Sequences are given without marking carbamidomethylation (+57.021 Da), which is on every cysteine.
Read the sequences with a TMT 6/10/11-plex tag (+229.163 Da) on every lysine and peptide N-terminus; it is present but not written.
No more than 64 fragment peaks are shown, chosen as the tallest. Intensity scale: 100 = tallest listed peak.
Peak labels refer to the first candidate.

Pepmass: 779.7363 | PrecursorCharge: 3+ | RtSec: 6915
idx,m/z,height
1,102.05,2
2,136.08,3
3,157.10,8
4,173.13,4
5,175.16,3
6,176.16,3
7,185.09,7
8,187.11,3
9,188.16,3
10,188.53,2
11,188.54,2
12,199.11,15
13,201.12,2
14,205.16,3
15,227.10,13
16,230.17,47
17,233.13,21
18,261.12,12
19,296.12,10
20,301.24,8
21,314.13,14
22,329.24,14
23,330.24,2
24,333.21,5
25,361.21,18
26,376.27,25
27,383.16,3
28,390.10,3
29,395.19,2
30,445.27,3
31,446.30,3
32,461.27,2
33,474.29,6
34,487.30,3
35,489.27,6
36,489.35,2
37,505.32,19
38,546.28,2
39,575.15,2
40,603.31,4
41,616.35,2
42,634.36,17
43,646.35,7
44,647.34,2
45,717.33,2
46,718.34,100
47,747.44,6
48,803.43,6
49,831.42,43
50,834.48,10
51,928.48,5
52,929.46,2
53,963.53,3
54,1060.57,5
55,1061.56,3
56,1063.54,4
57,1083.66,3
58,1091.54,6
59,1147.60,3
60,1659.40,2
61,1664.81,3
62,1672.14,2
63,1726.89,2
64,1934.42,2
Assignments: immonium E 102.05; immonium Y 136.08; internal SP-CO 157.10; internal SL-CO 173.13; internal SP 185.09; internal VS 187.11; internal PE-CO 199.11; internal SL 201.12; internal PE 227.10; cleaved tag 230.17; internal PY-CO 233.13; internal PY 261.12; internal SPE-H2O 296.12; a_1 301.24; internal SPE 314.13; b_1 329.24; b_1 13C 330.24; y_1 376.27; internal CGGD 390.10; a_2 461.27; y_2-H2O 487.30; b_2 489.27; y_2 505.32; b_3 546.28; b_4 603.31; y_3-H2O 616.35; y_3 634.36; b_5 718.34; y_4 747.44; a_6 803.43; b_6 831.42; y_5 834.48; b_7 928.48; y_6 963.53; y_7 1060.57; a_8 1063.54; b_8 1091.54; y_8 1147.60
Proposed peptide: VCGGDLPYVSPESLEEK, probability 0.99
Theoretical neutral mass: 2336.1976 Da
Error: -4.5 ppm
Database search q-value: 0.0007
Protein's organism: Sparus aurata
Measured neutral mass: 2336.187 Da

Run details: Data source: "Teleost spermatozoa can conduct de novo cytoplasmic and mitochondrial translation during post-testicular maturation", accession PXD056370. The sample under study is from Sparus aurata. Enzyme used for proteolysis: trypsin. Precursors were fragmented using HCD.